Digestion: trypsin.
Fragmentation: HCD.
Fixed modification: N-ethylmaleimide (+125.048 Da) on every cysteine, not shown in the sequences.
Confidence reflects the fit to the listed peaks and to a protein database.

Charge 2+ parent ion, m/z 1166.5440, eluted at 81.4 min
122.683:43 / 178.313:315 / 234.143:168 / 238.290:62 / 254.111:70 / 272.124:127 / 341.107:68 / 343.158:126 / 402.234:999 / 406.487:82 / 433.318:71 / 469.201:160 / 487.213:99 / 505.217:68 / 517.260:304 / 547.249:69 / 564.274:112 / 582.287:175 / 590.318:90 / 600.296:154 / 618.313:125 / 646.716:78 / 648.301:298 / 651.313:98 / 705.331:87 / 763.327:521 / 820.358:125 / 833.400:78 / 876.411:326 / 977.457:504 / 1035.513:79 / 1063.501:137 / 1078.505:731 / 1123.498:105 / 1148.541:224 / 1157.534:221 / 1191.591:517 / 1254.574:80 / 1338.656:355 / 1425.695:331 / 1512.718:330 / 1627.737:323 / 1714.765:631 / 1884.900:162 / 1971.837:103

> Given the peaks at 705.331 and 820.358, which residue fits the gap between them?
gap=115.027; residue=aspartate (D); residue mass=115.027

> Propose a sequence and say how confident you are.
TSTASGLSDSSFLTTLDMDPASK [99%]

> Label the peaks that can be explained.
- y2, 234.143
- b3-18, 272.124
- b4-18, 343.158
- y4, 402.234
- b6-18, 487.213
- b6, 505.217
- y5, 517.260
- b7-18, 600.296
- b7, 618.313
- y6, 648.301
- b8, 705.331
- y7, 763.327
- b9, 820.358
- y8, 876.411
- y9, 977.457
- y21-18^2+, 1063.501
- y10, 1078.505
- b12-18, 1123.498
- prec-18^2+, 1157.534
- y11, 1191.591
- b13, 1254.574
- y12, 1338.656
- y13, 1425.695
- y14, 1512.718
- y15, 1627.737
- y16, 1714.765
- y18, 1884.900

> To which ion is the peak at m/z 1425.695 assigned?
m/z 1425.695 is labelled y13, which refers to the last 13 residues (SFLTTLDMDPASK), charge 1+.

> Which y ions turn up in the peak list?
y2, y4, y5, y6, y7, y8, y9, y10, y11, y12, y13, y14, y15, y16 and y18.

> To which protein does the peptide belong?
GARP complex subunit Vps53 (Rt10032_c04g1831, A0A511KEG6, Rhodotorula toruloides), residues 755 to 777; number of other genes with the same peptide: 2.

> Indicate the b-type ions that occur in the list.
b6, b7, b8, b9 and b13.